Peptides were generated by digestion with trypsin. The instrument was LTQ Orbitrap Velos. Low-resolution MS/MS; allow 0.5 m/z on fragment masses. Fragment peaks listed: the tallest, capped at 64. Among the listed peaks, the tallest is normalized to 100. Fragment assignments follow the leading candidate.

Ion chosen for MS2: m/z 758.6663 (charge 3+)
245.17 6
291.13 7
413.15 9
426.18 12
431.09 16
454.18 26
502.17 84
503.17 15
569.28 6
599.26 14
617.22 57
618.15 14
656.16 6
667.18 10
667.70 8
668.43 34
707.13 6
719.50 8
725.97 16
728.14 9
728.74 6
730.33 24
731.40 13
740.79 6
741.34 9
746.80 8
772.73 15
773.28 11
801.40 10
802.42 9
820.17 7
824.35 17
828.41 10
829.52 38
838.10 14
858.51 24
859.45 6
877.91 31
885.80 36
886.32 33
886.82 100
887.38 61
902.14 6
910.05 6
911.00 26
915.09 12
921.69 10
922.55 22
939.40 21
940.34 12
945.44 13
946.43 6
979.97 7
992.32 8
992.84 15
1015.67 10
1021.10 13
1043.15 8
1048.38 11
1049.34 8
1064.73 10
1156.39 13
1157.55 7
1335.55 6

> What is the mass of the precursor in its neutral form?
Applying (m/z − 1.00728) × 3 yields 2272.977 Da.

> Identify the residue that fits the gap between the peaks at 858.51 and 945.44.
Here the gap is 86.93, a match for serine (S) with its residue mass of 87.03.

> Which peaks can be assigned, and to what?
{"291.13": "y3 +GSK", "454.18": "y4 +Y", "617.22": "y5 +Y", "730.33": "y6 +L", "801.40": "y7 +A", "858.51": "y8 +G", "945.44": "y9 +S", "1048.38": "y10 +C", "1335.55": "y13 +PSC", "668.43": "y13^2", "725.97": "y14^2 +D", "886.82": "y17^2 +PPQ", "922.55": "y18^2 +A", "979.97": "y19^2 +D", "1015.67": "y20^2 +A", "245.17": "b2 +ML", "431.09": "b4 +AD", "502.17": "b5 +A", "599.26": "b6 +P", "824.35": "b8 +PQ", "939.40": "b9 +D", "772.73": "b16^2", "829.52": "b17^2 +L", "911.00": "b18^2 +Y", "992.84": "b19^2 +Y", "1021.10": "b20^2 +G", "1064.73": "b21^2 +S", "877.91": "y17-H2O^2", "413.15": "b4-H2O", "656.16": "b13-H2O^2", "503.17": "b5 isotope", "618.15": "y5 isotope", "731.40": "y6 isotope", "859.45": "y8 isotope", "940.34": "b9 isotope", "946.43": "y9 isotope", "1049.34": "y10 isotope"}

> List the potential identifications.
MLADAPPQDPSCCSGALYYGSK, almost certain